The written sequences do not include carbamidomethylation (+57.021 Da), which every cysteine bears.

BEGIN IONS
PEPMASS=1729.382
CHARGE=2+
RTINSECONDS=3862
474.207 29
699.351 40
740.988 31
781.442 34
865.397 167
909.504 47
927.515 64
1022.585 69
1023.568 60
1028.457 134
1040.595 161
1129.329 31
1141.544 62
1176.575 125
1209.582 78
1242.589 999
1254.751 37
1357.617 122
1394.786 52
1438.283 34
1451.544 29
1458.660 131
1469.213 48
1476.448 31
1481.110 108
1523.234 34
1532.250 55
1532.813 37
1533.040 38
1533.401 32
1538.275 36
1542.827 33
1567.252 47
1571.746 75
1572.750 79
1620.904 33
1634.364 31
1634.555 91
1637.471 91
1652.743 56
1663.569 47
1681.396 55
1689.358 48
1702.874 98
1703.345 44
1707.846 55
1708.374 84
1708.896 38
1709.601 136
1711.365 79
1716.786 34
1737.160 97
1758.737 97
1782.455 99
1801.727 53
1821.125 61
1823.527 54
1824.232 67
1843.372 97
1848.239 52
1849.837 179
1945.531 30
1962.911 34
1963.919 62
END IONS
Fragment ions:
865.40  y_6
1028.46  y_7
1141.54  y_8
1242.59  y_9
1357.62  y_10
1458.66  y_11
1571.75  y_12
1849.84  y_14
1962.91  y_15
1209.58  y_20^2
1040.60  b_10
1394.79  b_14
1716.79  y_13-H2O
781.44  b_8-NH3
1022.59  b_10-H2O
1023.57  b_10-NH3
1572.75  y_12 13C
1963.92  y_15 13C
Best match: VLIASSNLLEPSGITIDYLTDTLYWCDTKR
Match confidence: probable
Alternatives: VLIASSNLELPSGITIDYLTDTLYWCDTKR (outside chance)
These differ by one swap of neighbours.
Intensity explained: 49%
Precursor neutral mass: 3456.749 Da

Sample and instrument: Source organism: Mus musculus. Conditions of this sample: genotype: humanized sickle cell disease (Townes); material: urinary exosomes. The proteins had been digested by trypsin. Instrument: LTQ Orbitrap (fragmentation by CID).